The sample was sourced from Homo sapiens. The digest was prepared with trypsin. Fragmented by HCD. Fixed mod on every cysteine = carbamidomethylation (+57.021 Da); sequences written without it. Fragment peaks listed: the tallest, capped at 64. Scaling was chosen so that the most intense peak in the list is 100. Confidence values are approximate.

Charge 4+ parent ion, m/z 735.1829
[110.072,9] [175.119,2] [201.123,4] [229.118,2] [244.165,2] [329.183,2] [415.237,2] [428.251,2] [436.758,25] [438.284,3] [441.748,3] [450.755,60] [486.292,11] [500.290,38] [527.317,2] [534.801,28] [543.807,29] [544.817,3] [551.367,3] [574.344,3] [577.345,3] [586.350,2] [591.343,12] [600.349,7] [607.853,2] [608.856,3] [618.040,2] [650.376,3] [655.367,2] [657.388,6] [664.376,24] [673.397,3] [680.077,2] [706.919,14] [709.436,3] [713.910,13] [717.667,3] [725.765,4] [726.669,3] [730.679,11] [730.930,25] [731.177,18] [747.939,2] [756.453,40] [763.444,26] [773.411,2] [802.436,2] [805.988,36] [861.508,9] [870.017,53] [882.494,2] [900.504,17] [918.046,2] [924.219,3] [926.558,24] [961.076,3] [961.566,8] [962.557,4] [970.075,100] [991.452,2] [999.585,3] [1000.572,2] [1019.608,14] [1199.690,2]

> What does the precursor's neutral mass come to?
The calculation (m/z − 1.00728) × 4 returns 2936.702 Da.

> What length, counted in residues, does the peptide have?
Its length is 26 residues.

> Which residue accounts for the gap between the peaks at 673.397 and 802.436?
Measured gap 129.039 versus residue mass 129.043: a match to glutamate (E).

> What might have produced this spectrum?
APIRLPDHVSIQVVVVQKREGILQSR, probability 99%

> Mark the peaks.
y17++ 970.075, b8++ 450.755, y15++ 870.017, y13++ 756.453, b9++ 500.290, y14++ 805.988, b10++ 543.807, b10-H2O++ 534.801, b7 763.444, precursor-NH3++++ 730.930, b12++ 664.376, precursor-NH3++++ isotope 731.177, b8 900.504, y18++ 1019.608, y12++ 706.919, b13++ 713.910, b11-H2O++ 591.343, precursor-H2O++++ 730.679, y15-NH3++ 861.508, imm. H 110.072, y17-NH3++ 961.566, b11++ 600.349, y11++ 657.388, internal SI 201.123, y19+++ 725.765, b5 551.367, b8-H2O++ 441.748, y17-H2O++ 961.076, b4 438.284, y6 673.397, y18+++ 680.077, internal VSIQ 428.251, y13-NH3++ 747.939, b8-H2O 882.494, b12-H2O++ 655.367, internal SIQ 329.183, y7 802.436, y10++ 607.853, y1 175.119, b11 1199.690

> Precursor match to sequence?
Since the calculated m/z is 735.1832, the error works out to -0.4 ppm.

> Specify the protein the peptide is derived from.
Alpha-parvin (PARVA, Q9NVD7), residues 203 to 228.

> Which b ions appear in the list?
b4, b5, b7, b8, b9, b10, b11, b12 and b13.